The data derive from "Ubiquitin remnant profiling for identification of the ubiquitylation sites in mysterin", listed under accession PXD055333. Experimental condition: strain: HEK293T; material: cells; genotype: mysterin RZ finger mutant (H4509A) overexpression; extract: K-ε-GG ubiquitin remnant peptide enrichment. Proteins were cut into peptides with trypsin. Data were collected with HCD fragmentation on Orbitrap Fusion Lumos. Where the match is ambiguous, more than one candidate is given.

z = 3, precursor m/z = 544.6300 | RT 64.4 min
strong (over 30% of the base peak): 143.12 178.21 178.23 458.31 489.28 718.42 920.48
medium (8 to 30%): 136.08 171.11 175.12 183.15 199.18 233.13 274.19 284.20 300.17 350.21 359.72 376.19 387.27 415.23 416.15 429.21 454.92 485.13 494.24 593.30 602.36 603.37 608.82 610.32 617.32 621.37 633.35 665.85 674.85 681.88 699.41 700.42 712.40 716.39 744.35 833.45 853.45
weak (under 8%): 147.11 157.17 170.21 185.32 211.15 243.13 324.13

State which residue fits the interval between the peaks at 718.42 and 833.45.
Spacing 115.03 -> aspartate (D), residue mass 115.03.

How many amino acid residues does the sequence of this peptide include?
14 residues long.

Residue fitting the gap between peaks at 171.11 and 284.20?
A gap of 113.09 fits leucine or isoleucine (L/I), residue mass 113.08.

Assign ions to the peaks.
175.12 = y1 | 274.19 = y2 | 387.27 = y3 | 458.31 = y4 | 621.37 = y5 | 718.42 = y6 | 359.72 = y6++ | 833.45 = y7 | 920.48 = y8 | 610.32 = y10++ | 674.85 = y11++ | 171.11 = b2 | 284.20 = b3 | 712.40 = b6 | 143.12 = a2 | 243.13 = internal IE | 300.17 = internal GK(+114.04) | 429.21 = internal EGK(+114.04) | 136.08 = Y immonium

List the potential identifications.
{"GLIEGK(+114.04)SDPYALVR": "high"}

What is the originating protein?
Extended synaptotagmin-1 (ESYT1, Q9BSJ8), residues 350 to 363.